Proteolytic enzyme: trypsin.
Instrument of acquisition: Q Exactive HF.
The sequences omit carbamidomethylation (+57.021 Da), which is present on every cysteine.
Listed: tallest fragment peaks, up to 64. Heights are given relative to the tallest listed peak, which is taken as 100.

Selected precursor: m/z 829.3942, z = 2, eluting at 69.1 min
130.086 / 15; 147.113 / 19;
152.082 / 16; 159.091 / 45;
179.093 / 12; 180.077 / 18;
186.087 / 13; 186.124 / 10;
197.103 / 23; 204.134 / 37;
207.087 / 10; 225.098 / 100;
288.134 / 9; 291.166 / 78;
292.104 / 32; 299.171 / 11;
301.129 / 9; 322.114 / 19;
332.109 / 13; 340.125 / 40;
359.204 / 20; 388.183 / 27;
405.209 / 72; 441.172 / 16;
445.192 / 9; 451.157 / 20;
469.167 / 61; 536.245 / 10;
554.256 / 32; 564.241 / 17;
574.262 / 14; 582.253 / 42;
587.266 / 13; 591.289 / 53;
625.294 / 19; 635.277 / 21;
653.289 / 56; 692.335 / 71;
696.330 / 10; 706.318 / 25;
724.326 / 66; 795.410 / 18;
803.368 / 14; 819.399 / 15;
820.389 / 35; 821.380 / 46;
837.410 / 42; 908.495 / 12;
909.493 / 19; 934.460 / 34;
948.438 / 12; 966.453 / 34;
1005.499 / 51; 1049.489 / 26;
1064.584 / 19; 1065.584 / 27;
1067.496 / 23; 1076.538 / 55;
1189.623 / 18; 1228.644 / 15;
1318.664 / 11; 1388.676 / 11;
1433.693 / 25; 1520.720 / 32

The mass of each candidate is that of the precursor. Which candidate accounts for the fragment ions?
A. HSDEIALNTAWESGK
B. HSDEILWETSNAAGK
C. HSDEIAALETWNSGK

HSDEIAALETWNSGK (C).

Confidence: very strong
Peak identities:
y1 +K 147.113
y2 +G 204.134
y3 +S 291.166
y4 +N 405.209
y5 +W 591.289
y6 +T 692.335
y7 +E 821.380
y8 +L 934.460
y9 +A 1005.499
y10 +A 1076.538
y11 +I 1189.623
y12 +E 1318.664
y13 +D 1433.693
y14 +S 1520.720
b2 +HS 225.098
b3 +D 340.125
b4 +E 469.167
b5 +I 582.253
b6 +A 653.289
b7 +A 724.326
b8 +L 837.410
b9 +E 966.453
b10 +T 1067.496
y1-NH3 130.086
y2-H2O 186.124
y4-NH3 388.183
y5-NH3 574.262
y7-H2O 803.368
b2-H2O 207.087
b3-H2O 322.114
b4-H2O 451.157
b5-H2O 564.241
b6-H2O 635.277
b7-H2O 706.318
b8-H2O 819.399
b9-H2O 948.438
b10-H2O 1049.489
a2 197.103
a4 441.172
a5 554.256
a6 625.294
a7 696.330
p-H2O²⁺ 820.389
internal-TW 288.134
internal-WN 301.129
internal-SDE 332.109
internal-SDEI 445.192
imm. W 159.091